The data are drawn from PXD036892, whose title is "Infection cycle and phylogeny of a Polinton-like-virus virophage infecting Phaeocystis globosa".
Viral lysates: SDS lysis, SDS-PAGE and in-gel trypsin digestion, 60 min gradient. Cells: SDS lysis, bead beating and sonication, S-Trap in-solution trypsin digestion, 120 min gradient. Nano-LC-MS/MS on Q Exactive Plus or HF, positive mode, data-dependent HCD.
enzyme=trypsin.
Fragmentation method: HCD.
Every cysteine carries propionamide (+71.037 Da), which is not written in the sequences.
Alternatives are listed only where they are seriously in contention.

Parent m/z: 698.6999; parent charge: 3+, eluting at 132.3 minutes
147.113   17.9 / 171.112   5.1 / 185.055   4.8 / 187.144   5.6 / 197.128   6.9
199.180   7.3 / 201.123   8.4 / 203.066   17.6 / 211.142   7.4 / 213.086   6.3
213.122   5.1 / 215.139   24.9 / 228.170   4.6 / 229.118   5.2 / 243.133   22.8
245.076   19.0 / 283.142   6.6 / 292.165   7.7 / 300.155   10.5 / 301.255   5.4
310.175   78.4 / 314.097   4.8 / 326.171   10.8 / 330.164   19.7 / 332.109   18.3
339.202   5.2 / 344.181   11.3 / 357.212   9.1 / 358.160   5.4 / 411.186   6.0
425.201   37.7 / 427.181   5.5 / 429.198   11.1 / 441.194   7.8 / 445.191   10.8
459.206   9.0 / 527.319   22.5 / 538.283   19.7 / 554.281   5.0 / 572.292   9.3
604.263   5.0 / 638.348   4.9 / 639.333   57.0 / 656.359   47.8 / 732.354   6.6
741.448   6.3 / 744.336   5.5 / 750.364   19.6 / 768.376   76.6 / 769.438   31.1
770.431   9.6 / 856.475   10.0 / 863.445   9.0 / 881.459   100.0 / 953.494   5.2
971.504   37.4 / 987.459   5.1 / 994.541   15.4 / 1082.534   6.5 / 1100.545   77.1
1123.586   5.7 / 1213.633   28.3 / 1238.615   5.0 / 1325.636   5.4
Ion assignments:
881.459 y7
310.175 y2
1100.545 b10
768.376 y6
639.333 y5
656.359 b6
425.201 y3
971.504 b9
769.438 b7
1213.633 b11
215.139 TL internal
243.133 LE internal
527.319 b5
538.283 y4
330.164 EIS internal
750.364 y6-H2O
245.076 DE internal
332.109 SDE internal
147.113 y1
203.066 SD internal
994.541 y8
344.181 LET internal
429.198 EGLE internal
326.171 LET-H2O internal
445.191 EISD internal
300.155 EGL internal
856.475 b8
357.212 b3
863.445 y7-H2O
459.206 ETLD internal
201.123 IS internal
292.165 y2-H2O
211.142 b2-NH3
197.128 TL-H2O internal
1082.534 b10-H2O
741.448 a7
1123.586 y9
187.144 TL-CO internal
1325.636 y11
358.160 DEI internal
229.118 VE internal
339.202 b3-H2O
953.494 b9-H2O
171.112 GL internal
1238.615 y10
638.348 b6-H2O
185.055 SD-H2O internal
314.097 SDE-H2O internal
228.170 b2
Call: KVEGLEISDEILETLDYK
ID confidence: 0.99
Formula: C93H152N20O34
Precursor mass error: -0.1 ppm
Bond coverage: 15 of 17
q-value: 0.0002
Residues the ladder does not order: K1-V2, G4-L5